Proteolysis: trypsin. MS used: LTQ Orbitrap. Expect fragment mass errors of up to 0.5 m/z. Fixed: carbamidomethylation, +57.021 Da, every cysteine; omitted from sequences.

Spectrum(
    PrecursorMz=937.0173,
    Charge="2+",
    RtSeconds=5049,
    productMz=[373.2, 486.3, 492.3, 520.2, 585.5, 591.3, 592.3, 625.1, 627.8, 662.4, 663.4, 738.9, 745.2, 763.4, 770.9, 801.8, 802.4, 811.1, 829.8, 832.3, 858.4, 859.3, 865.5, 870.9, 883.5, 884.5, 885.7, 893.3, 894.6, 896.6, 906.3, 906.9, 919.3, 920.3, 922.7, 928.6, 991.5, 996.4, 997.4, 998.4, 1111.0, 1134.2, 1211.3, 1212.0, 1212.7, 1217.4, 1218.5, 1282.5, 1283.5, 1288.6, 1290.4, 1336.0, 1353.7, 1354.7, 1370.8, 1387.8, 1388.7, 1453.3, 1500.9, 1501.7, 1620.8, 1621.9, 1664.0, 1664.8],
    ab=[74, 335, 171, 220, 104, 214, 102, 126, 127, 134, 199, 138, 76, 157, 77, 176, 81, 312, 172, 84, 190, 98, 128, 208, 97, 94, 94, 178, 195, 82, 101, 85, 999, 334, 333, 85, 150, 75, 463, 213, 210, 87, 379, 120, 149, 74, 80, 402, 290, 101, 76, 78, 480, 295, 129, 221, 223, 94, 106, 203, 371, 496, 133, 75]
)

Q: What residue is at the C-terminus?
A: K, lysine.

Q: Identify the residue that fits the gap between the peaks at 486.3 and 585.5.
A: Between the peaks lies a gap of 99.2, matching valine (V), for which the residue mass is 99.1.

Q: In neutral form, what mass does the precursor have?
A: 1872.020 Da, obtained as 2 × (m/z − 1.00728).

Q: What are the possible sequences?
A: DHPAVAATLNNLAVLYGK[+6.0201], very strong, 99%

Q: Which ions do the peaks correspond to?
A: 373.2 y3, 486.3 y4, 492.3 a5, 520.2 b5, 585.5 y5, 591.3 b6, 592.3 b6 M+1, 662.4 b7, 745.2 b8-H2O, 763.4 b8, 811.1 y16^2, 858.4 b9-H2O, 859.3 b9-H2O M+1, 865.5 y8-H2O, 883.5 y8, 997.4 y9, 998.4 y9 M+1, 1211.3 y11, 1217.4 b12, 1282.5 y12, 1283.5 y12 M+1, 1288.6 b13, 1353.7 y13, 1354.7 y13 M+1, 1370.8 b14-NH3, 1387.8 b14, 1388.7 b14 M+1, 1500.9 b15, 1620.8 y16, 1664.0 b16, 1664.8 b16 M+1

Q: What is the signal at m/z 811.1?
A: It is y16^2 at m/z 811.1: the last 16 residues (PAVAATLNNLAVLYGK), charge 2+.

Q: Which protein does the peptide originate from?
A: Kinesin light chain 1 (Klc1, O88447), residues 290 to 307 (not unique: other genes encoding it, 2).

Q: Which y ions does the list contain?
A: y3, y4, y5, y8, y9, y11, y12, y13 and y16.

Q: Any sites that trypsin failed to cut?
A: No.